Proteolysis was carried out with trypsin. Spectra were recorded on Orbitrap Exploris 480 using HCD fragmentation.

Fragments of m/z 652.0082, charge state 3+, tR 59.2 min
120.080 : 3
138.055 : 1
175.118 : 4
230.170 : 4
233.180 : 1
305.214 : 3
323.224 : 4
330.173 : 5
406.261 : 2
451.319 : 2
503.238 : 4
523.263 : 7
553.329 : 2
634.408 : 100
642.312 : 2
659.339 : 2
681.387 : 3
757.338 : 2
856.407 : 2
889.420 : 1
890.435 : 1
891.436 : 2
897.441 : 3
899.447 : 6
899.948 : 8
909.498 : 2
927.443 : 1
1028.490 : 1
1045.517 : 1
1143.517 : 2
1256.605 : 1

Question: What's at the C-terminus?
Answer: R, that is, arginine.

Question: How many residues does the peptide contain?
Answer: A total of 14 residues.

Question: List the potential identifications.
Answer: [TMTpro]-TFQLDTAVDRPC[Carbamidomethyl]AR
Certainty: 99%

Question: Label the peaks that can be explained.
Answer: 120.080 Imm-F; 175.118 y1; 305.214 tag ion; 330.173 y5++; 406.261 b1; 503.238 y4; 523.263 y9++; 553.329 b2; 642.312 y5-NH3; 659.339 y5; 681.387 b3; 757.338 y6-NH3; 856.407 y7-NH3; 909.498 b5; 927.443 y8-NH3; 1028.490 y9-NH3; 1045.517 y9; 1143.517 y10-NH3; 1256.605 y11-NH3

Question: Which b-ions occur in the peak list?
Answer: b1, b2, b3 and b5.

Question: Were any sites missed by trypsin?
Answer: None present.

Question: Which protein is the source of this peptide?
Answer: Laminin subunit alpha-5 (LAMA5, O15230), residues 2918 to 2931.